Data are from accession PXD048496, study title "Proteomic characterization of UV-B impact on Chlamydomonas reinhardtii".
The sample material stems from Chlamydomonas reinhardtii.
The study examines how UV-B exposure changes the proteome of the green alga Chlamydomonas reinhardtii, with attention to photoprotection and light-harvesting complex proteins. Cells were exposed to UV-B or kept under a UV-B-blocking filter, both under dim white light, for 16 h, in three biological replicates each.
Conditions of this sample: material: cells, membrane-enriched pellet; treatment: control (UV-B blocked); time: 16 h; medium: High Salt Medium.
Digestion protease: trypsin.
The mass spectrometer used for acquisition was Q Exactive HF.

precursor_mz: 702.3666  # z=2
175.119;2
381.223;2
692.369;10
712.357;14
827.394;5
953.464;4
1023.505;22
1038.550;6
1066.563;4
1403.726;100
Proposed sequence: (pyro)-QLRPVDSSSLYR [0.99]
Molecular formula: C61H98N18O20
Calculated mass: 1402.7205 Da
Error: -1.3 ppm
Bonds covered: 6 of 11
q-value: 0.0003
Protein's organism: Chlamydomonas reinhardtii
Precursor neutral mass: 1402.719 Da
Marked peaks:
1403.726 → prec
1023.505 → y(9)
712.357 → y(6)
692.369 → b(6)
1038.550 → a(10)
827.394 → y(7)
1066.563 → b(10)
953.464 → b(9)
381.223 → b(3)
175.119 → y(1)